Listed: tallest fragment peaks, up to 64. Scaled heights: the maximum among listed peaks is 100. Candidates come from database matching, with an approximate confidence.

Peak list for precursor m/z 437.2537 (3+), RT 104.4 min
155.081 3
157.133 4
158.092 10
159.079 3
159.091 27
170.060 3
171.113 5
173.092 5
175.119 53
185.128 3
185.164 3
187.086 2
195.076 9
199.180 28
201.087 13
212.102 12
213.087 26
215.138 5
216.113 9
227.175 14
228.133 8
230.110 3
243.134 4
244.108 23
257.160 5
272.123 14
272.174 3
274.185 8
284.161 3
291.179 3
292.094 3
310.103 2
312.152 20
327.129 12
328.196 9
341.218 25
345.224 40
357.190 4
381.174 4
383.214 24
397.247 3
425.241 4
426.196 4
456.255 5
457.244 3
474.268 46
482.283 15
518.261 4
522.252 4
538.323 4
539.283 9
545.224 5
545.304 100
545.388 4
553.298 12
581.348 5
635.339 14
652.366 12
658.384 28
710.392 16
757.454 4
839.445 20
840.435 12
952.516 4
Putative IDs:
#1 LLNPDVLAEAVR (confidence 99%)
Elemental formula: C58H100N16O18
Calculated mass: 1308.7402 Da
Precursor mass error: -0.7 ppm
Share of listed intensity explained: 66%
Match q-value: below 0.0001
From protein: Magnesium transporter MgtE (mgtE, Q5LP93)
Protein's organism: Ruegeria pomeroyi
Identified fragments: 545.304 is y5, 175.119 is y1, 474.268 is y4, 345.224 is y3, 199.180 is a2, 658.384 is y6, 213.087 is internal PD, 341.218 is b3, 635.339 is b6-NH3, 272.123 is internal AEA, 227.175 is b2, 201.087 is internal AE, 652.366 is b6, 553.298 is b5, 327.129 is internal NPD, 212.102 is internal NP, 158.092 is y1-NH3, 328.196 is y3-NH3, 228.133 is internal LN, 274.185 is y2, 456.255 is y4-H2O, 257.160 is y2-NH3, 173.092 is internal AE-CO, 757.454 is y7, 952.516 is y9-NH3, 157.133 is internal LA-CO, 425.241 is internal PDVL, 426.196 is internal NPDV, 457.244 is y4-NH3, 185.128 is internal LA
Probably mixed in: LGWLEEVVAHR [z=3] - 171.113 is b2, 357.190 is b3, 383.214 is y3, 482.283 is y4, 581.348 is y5, 710.392 is y6

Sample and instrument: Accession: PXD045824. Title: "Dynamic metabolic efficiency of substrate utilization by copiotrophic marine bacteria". Species listed for the study: Alteromonas macleodii and Ruegeria pomeroyi DSS-3. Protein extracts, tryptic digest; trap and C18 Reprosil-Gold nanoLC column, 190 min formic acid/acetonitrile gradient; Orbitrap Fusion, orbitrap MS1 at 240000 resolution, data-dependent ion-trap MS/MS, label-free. Sample details: strain: DSS-3; material: cells; medium: acetate. Enzyme: trypsin. Note that the instrument was Orbitrap Fusion.